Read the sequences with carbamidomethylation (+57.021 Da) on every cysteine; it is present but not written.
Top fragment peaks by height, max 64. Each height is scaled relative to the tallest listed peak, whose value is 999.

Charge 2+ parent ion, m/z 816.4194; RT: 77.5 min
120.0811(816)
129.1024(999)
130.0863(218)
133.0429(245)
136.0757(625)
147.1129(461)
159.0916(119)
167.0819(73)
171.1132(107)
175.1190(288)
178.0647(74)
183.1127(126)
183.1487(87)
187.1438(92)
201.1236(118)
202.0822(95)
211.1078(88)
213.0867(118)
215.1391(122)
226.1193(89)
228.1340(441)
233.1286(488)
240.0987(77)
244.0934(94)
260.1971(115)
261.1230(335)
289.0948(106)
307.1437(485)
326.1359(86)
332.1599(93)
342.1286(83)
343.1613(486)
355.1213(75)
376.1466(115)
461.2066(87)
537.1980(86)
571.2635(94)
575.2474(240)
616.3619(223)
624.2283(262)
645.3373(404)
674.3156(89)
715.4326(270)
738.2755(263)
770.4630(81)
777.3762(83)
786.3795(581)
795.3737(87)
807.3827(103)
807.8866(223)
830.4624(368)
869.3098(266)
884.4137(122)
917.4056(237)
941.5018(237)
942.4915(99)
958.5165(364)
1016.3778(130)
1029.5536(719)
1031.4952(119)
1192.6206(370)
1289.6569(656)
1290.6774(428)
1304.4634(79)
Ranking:
1. INDPYAQDVQDLLK (prob. 99%)
PTMs: none | Calculated monoisotopic mass: 1630.8203 Da | Explained intensity: 57% | Bond coverage: 10 of 13 | Source protein: Laminin subunit beta-1 (DPMN_004230, A0A9D4RVI1) | Order not fixed by the main ion series: I1-N2, Q10-L12
Peak annotations:
120.0811(816) <none>
129.1024(999) <y1-H2O>
130.0863(218) <y1-NH3>
133.0429(245) <none>
136.0757(625) <Imm-Y>
147.1129(461) <y1>
159.0916(119) <none>
167.0819(73) <none>
171.1132(107) <none>
175.1190(288) <none>
178.0647(74) <none>
183.1127(126) <none>
183.1487(87) <none>
187.1438(92) <none>
201.1236(118) <none>
202.0822(95) <none>
211.1078(88) <b2-NH3>
213.0867(118) <DP internal>
215.1391(122) <none>
226.1193(89) <none>
228.1340(441) <b2>
233.1286(488) <PY-CO internal>
240.0987(77) <none>
244.0934(94) <QD internal>
260.1971(115) <y2>
261.1230(335) <PY internal>
289.0948(106) <none>
307.1437(485) <none>
326.1359(86) <b3-NH3>
332.1599(93) <PYA internal>
342.1286(83) <none>
343.1613(486) <b3>
355.1213(75) <none>
376.1466(115) <none>
461.2066(87) <none>
537.1980(86) <none>
571.2635(94) <none>
575.2474(240) <PYAQD internal>
616.3619(223) <y5>
624.2283(262) <none>
645.3373(404) <y11++>
674.3156(89) <b6>
715.4326(270) <y6>
738.2755(263) <none>
770.4630(81) <none>
777.3762(83) <none>
786.3795(581) <none>
795.3737(87) <none>
807.3827(103) <none>
807.8866(223) <none>
830.4624(368) <y7>
869.3098(266) <none>
884.4137(122) <none>
917.4056(237) <b8>
941.5018(237) <y8-NH3>
942.4915(99) <none>
958.5165(364) <y8>
1016.3778(130) <none>
1029.5536(719) <y9>
1031.4952(119) <none>
1192.6206(370) <y10>
1289.6569(656) <y11>
1290.6774(428) <none>
1304.4634(79) <none>
Another precursor seems to contribute: VKNSNPEDFLCQFMNSDDCK [z=3] - y2 307.1437, y4 537.1980, y5 624.2283, y6 738.2755, y7 869.3098, b8 884.4137, y8 1016.3778, y10 1304.4634

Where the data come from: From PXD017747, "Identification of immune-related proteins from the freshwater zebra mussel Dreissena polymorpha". The biological source of the sample is Dreissena polymorpha. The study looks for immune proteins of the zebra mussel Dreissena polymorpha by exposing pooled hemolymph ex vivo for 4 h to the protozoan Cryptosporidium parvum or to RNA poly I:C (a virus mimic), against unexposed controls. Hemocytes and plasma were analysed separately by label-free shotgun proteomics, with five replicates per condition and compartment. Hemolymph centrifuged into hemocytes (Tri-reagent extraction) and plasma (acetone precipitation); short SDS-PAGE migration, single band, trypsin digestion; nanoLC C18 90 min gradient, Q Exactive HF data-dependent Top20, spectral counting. For digestion, trypsin was used. MS used: Q Exactive HF.